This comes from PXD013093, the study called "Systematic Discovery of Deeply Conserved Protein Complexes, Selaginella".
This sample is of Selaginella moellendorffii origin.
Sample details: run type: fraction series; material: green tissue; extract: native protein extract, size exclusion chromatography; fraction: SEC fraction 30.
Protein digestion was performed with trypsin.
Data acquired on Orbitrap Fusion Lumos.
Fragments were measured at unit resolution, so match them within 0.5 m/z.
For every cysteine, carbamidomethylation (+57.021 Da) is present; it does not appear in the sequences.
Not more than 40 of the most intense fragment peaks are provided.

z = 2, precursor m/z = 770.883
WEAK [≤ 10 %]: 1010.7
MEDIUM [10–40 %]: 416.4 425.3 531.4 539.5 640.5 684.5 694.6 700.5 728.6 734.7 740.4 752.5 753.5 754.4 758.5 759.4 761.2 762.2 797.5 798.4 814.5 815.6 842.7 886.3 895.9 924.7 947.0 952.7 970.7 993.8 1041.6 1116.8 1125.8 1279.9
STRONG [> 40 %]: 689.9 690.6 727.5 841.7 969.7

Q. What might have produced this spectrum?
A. FNYFQNPVDLQR
Est. probability: 99%

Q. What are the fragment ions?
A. 416.4 y(3) | 425.3 b(3) | 531.4 y(4) | 640.5 y(10)²⁺ | 700.5 b(5) | 727.5 y(6) | 728.6 y(6) iso1 | 762.2 prec-H2O²⁺ | 797.5 b(6)-NH3 | 798.4 b(6)-NH3 iso1 | 814.5 b(6) | 815.6 b(6) iso1 | 841.7 y(7) | 842.7 y(7) iso1 | 969.7 y(8) | 970.7 y(8) iso1 | 1010.7 b(8) | 1116.8 y(9) | 1279.9 y(10)

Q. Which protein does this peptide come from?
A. Glucose-methanol-choline oxidoreductase N-terminal domain-containing protein (SELMODRAFT_134398, D8T8L2), residues 381 to 392; number of other genes with the same peptide: 1.

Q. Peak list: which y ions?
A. y3, y4, y6, y7, y8, y9 and y10.

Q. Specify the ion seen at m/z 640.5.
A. The ion observed at m/z 640.5 is y(10)²⁺. It represents the last 10 residues (YFQNPVDLQR), charge 2+.

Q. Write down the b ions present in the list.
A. b3, b5, b6 and b8.